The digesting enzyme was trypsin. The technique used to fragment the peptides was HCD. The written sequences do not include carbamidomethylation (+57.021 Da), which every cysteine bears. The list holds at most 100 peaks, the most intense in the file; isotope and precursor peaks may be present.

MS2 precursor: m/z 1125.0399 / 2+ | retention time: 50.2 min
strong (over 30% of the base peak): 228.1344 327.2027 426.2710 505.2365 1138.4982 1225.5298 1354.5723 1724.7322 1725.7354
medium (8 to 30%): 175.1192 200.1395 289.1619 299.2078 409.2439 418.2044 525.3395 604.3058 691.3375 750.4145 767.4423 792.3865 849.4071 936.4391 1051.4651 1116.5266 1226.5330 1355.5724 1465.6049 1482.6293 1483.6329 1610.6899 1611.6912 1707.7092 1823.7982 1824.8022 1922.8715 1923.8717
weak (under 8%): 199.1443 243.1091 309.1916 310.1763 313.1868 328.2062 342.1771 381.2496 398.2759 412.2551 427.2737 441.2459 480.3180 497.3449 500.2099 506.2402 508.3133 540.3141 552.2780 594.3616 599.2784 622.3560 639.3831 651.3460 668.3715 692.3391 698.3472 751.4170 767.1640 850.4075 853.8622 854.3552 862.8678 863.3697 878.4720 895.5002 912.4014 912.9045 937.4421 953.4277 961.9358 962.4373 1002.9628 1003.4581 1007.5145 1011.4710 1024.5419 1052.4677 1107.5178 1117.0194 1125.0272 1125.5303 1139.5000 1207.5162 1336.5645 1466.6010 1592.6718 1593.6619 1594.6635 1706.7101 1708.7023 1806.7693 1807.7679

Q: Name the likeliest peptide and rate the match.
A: NLVVVNQQESSDSGTSVSENR
Match probability: 0.99

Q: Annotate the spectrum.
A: 175.1192 y1+, 199.1443 internal VV, 200.1395 a2+, 228.1344 b2+, 243.1091 internal NQ, 289.1619 y2+, 299.2078 a3+, 309.1916 b3-H2O+, 310.1763 b3-NH3+, 313.1868 internal VVN, 327.2027 b3+, 328.2062 b3+ isotope, 342.1771 internal VNQ, 398.2759 a4+, 409.2439 b4-NH3+, 412.2551 internal VVVN, 418.2044 y3+, 426.2710 b4+, 427.2737 b4+ isotope, 441.2459 internal VVNQ, 497.3449 a5+, 500.2099 internal NQQE, 505.2365 y4+, 506.2402 y4+ isotope, 508.3133 b5-NH3+, 525.3395 b5+, 604.3058 y5+, 622.3560 b6-NH3+, 639.3831 b6+, 691.3375 y6+, 692.3391 y6+ isotope, 750.4145 b7-NH3+, 751.4170 b7-NH3+ isotope, 767.4423 b7+, 792.3865 y7+, 849.4071 y8+, 850.4075 y8+ isotope, 853.8622 y16-H2O++, 854.3552 y16-NH3++, 862.8678 y16++, 863.3697 y16++ isotope, 878.4720 b8-NH3+, 895.5002 b8+, 912.4014 y17++, 912.9045 y17++ isotope, 936.4391 y9+, 937.4421 y9+ isotope, 953.4277 y18-NH3++, 961.9358 y18++, 962.4373 y18++ isotope, 1002.9628 y19-NH3++, 1003.4581 y19-NH3++ isotope, 1007.5145 b9-NH3+, 1011.4710 y19++, 1024.5419 b9+, 1051.4651 y10+, 1052.4677 y10+ isotope, 1116.5266 parent-NH3++, 1117.0194 parent-NH3++ isotope, 1138.4982 y11+, 1139.5000 y11+ isotope, 1207.5162 y12-H2O+, 1225.5298 y12+, 1226.5330 y12+ isotope, 1336.5645 y13-H2O+, 1354.5723 y13+, 1355.5724 y13+ isotope, 1465.6049 y14-NH3+, 1466.6010 y14-NH3+ isotope, 1482.6293 y14+, 1483.6329 y14+ isotope, 1592.6718 y15-H2O+, 1593.6619 y15-NH3+, 1594.6635 y15-NH3+ isotope, 1610.6899 y15+, 1611.6912 y15+ isotope, 1706.7101 y16-H2O+, 1707.7092 y16-NH3+, 1708.7023 y16-NH3+ isotope, 1724.7322 y16+, 1725.7354 y16+ isotope, 1806.7693 y17-NH3+, 1807.7679 y17-NH3+ isotope, 1823.7982 y17+, 1824.8022 y17+ isotope, 1922.8715 y18+, 1923.8717 y18+ isotope